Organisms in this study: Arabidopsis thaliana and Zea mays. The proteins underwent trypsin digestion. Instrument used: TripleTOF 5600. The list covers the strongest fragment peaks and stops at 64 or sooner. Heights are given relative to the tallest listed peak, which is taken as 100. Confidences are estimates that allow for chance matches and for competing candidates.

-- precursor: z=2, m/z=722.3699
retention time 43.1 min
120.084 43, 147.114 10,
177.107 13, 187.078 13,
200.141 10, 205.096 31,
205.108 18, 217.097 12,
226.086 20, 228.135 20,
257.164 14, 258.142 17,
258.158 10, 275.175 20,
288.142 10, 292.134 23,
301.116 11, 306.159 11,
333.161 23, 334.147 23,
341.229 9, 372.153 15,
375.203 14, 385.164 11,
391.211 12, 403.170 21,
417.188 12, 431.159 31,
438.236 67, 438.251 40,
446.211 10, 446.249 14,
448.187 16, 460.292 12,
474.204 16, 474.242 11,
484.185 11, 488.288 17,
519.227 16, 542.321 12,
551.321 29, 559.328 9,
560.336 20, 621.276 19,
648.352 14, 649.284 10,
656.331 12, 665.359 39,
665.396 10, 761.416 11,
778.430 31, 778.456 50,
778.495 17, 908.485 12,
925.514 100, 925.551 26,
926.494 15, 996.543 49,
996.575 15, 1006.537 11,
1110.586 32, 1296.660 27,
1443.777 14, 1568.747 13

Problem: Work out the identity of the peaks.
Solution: 147.11: y_1 +K, 275.18: y_2 +Q, 438.24: y_3 +Y, 551.32: y_4 +I, 665.36: y_5 +N, 778.46: y_6 +L, 925.51: y_7 +F, 996.54: y_8 +A, 1110.59: y_9 +N, 1296.66: y_11 +GE, 205.10: b_2 +FG, 334.15: b_3 +E, 448.19: b_4 +N, 519.23: b_5 +A, 1006.54: b_9, 257.16: y_2-H2O, 258.14: y_2-NH3, 648.35: y_5-NH3, 761.42: y_6-NH3, 908.49: y_7-NH3, 431.16: b_4-NH3, 649.28: b_6-NH3, 120.08: a_1, 177.11: a_2, 200.14: int LN-CO, 228.14: int LN, 292.13: int YQ, 301.12: int GEN, 333.16: int NAF, 372.15: int GENA, 375.20: int FLN, 446.25: int NAFL, 488.29: int FLNI

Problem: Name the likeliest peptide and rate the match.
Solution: FGENAFLNIYQK
Confidence: 0.99

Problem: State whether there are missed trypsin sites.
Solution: There are none.

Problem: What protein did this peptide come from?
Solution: Protein CASP (CASP, Q9LS42, Arabidopsis thaliana), residues 105 to 116; number of other genes with the same peptide: 5.

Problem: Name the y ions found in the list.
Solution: y1, y2, y3, y4, y5, y6, y7, y8, y9 and y11.

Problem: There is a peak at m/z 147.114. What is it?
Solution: m/z 147.114 = y_1; the last residue (K), charge 1+.